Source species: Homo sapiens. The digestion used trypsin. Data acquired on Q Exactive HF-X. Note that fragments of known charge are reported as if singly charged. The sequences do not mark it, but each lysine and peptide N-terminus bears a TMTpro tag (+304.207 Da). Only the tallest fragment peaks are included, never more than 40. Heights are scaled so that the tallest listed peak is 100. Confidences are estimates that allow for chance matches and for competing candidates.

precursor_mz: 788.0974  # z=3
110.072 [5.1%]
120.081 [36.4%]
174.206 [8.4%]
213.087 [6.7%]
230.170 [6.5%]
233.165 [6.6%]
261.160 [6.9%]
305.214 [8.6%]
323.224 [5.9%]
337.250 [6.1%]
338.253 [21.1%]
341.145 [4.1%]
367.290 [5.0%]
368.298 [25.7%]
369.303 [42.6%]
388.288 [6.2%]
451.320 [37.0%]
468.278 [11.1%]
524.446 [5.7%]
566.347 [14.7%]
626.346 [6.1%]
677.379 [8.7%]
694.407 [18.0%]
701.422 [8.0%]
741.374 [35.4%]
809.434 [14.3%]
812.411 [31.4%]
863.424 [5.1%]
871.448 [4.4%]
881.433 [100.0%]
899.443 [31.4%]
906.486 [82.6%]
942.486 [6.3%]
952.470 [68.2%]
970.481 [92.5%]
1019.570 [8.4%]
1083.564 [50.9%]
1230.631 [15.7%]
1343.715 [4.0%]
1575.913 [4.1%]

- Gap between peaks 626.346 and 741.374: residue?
  They sit 115.028 apart, and that matches asparagine (N) with deamidation (residue mass 115.027).

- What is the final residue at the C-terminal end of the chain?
  Lysine, i.e. K.

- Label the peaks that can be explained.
  m/z 120.08: Imm-F
m/z 213.09: PD internal
m/z 233.17: LF-CO internal
m/z 261.16: LF internal
m/z 305.21: whole tag
m/z 341.15: PDQ internal
m/z 451.32: y1
m/z 468.28: b1
m/z 566.35: y2
m/z 626.35: b3
m/z 677.38: y3-NH3
m/z 694.41: y3
m/z 741.37: b4
m/z 809.43: y4
m/z 812.41: b5
m/z 871.45: a6
m/z 881.43: b6-H2O
m/z 899.44: b6
m/z 906.49: y5
m/z 942.49: a7
m/z 952.47: b7-H2O
m/z 970.48: b7
m/z 1019.57: y6
m/z 1083.56: b8
m/z 1230.63: b9
m/z 1343.72: b10

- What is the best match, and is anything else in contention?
  1) YTGN[Deamidated]ASALFILPDQDK	0.99